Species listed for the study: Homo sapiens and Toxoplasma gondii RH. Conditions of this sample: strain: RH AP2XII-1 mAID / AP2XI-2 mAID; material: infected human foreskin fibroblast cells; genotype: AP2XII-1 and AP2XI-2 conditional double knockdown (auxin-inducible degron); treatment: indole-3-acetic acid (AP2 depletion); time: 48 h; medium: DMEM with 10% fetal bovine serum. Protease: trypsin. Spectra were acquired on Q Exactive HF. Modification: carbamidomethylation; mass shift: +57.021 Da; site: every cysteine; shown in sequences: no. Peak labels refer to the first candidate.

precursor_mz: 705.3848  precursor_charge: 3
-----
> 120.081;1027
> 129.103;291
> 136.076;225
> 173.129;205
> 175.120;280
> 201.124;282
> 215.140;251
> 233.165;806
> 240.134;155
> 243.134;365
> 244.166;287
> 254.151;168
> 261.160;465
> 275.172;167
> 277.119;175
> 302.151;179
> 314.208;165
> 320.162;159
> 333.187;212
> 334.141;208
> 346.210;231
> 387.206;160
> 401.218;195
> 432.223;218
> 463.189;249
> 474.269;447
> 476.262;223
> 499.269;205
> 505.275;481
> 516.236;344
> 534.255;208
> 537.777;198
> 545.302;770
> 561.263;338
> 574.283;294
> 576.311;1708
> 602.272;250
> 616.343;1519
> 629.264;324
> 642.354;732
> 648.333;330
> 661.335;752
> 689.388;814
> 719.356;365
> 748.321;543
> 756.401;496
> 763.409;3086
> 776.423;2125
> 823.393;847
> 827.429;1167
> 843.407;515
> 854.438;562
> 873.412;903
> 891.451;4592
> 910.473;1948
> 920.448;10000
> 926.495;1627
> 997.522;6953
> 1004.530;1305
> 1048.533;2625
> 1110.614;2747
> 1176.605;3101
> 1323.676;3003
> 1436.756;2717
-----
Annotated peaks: {"175.120": "y1", "333.187": "y3", "387.206": "y4-NH3", "499.269": "b11++", "505.275": "y5", "576.311": "y6", "689.388": "y7", "756.401": "b8", "776.423": "y8", "827.429": "b9", "891.451": "y9", "926.495": "b10", "997.522": "b11", "1004.530": "y10", "1110.614": "b12"}
Candidate sequences: {"KVDAPSGTAVALLDSIATATGR": "90%"}
Error: -2.5 ppm
Intensity explained: 36%
Cleavages seen: 12 of 21
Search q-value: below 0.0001
Source protein: 4-hydroxy-tetrahydrodipicolinate reductase (BN1205_103510, B9PP40)
Protein positions: 192-213
Measured neutral mass: 2113.133 Da
Order taken from the database: K1-T8, T18-A19, T20-G21